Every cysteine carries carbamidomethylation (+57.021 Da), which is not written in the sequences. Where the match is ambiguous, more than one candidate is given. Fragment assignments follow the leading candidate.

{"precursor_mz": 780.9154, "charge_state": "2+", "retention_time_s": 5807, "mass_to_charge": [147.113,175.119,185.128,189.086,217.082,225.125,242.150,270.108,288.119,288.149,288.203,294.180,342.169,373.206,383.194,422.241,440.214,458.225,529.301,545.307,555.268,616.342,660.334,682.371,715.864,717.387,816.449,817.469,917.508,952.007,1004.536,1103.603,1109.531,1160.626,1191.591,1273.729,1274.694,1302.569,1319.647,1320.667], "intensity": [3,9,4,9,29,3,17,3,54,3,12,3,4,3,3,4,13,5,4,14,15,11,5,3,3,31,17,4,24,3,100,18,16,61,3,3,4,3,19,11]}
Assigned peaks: 175.119 y1; 288.203 y2; 545.307 y5; 616.342 y6; 717.387 y7; 816.449 y8; 917.508 y9; 1004.536 y10; 1103.603 y11; 1160.626 y12; 217.082 b2; 288.119 b3; 458.225 b5; 270.108 b3-H2O; 383.194 b4-H2O; 440.214 b5-H2O; 189.086 a2; 185.128 internal AL; 242.150 internal ALG; 373.206 internal TVTA
Leading candidate: SEALGVSTVTAGAELR 99%
Modified residues: none
Formula: C65H113N19O25
Error: +0.5 ppm
Matched intensity: 79%
Bonds covered: 12 of 15
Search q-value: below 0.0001

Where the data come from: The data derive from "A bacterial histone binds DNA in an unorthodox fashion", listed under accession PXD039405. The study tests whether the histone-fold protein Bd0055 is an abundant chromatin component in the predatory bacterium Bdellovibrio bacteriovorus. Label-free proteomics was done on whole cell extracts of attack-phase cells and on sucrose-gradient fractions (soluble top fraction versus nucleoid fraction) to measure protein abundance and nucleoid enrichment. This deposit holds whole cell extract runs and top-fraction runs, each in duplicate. Recorded for this sample: organism: Bdellovibrio bacteriovorus; material: cells; extract: whole cell extract; method: Q Exactive, HCD, 120 min gradient. Digestion enzyme: trypsin. Fragmentation used: HCD.